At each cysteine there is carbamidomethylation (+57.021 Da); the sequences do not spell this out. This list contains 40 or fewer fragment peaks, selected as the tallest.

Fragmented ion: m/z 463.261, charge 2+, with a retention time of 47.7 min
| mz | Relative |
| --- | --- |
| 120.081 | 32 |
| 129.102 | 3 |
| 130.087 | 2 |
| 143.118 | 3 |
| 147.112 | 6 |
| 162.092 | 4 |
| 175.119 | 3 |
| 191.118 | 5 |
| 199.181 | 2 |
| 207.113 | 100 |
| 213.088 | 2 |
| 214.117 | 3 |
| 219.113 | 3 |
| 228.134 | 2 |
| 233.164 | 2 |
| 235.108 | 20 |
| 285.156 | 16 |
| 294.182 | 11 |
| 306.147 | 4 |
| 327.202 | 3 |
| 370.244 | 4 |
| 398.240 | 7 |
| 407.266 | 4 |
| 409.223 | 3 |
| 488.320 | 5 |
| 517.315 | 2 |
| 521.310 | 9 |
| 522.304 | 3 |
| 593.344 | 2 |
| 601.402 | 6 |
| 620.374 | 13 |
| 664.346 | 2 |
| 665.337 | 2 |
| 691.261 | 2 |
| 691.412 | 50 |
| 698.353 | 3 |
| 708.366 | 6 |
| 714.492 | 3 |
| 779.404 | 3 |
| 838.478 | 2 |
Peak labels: y1 (147.112); y2 (294.182); y3 (407.266); y4 (521.310); y5 (620.374); y6 (691.412); y7 (838.478); b2 (235.108); b3 (306.147); b7 (779.404); y1-H2O (129.102); y1-NH3 (130.087); a2 (207.113); int(FA-CO) (191.118); int(VN) (214.117); int(FA) (219.113); int(NI) (228.134); int(AVN) (285.156); int(VNI) (327.202); int(AVNI) (398.240); immonium F (120.081)
Interpretation: SFAVNIFK
Probability correct: 99%
Also possible: none
Mods: none
Molecular formula: C45H68N10O11
Intensity explained: 84%
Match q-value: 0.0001

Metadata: Sampled organism(s): Scophthalmus maximus. The proteins were cleaved with trypsin. MS instrument: Q Exactive HF | fragmentation: HCD.